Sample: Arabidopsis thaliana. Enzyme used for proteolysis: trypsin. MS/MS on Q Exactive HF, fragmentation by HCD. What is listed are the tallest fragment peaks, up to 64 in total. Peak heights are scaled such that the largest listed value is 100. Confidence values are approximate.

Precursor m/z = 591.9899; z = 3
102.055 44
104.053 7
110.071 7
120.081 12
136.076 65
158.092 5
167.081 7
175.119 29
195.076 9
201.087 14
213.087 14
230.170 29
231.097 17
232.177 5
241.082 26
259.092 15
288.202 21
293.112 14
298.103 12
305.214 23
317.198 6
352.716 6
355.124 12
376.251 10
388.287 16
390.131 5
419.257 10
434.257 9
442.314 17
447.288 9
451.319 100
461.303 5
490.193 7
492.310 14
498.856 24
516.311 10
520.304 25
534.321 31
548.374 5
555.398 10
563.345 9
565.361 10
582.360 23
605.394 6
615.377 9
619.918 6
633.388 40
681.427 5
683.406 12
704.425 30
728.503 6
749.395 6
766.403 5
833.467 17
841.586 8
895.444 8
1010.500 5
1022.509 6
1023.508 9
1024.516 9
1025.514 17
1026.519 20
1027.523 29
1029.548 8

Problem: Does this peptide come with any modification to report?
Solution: Yes. Present: a TMTpro tag on the N-terminus and a TMTpro tag on K11.

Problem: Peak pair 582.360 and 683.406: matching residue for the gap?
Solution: They sit 101.046 apart, and that matches threonine (T) (residue mass 101.048).

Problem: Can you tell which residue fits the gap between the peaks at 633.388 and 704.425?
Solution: The residue mass of alanine (A) is 71.037, which matches the gap of 71.037.

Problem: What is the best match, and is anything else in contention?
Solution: [+304.2071]-AASVAEEETMK[+304.2071]
Certainty: firm, 99%

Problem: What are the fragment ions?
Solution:
451.319: y1
102.055: imm. E
633.388: b4
534.321: b3
704.425: b5
305.214: whole tag
582.360: y2
833.467: b6
683.406: y3
516.311: b3-H2O
376.251: b1
615.377: b4-H2O
447.288: b2
104.053: imm. M
605.394: a4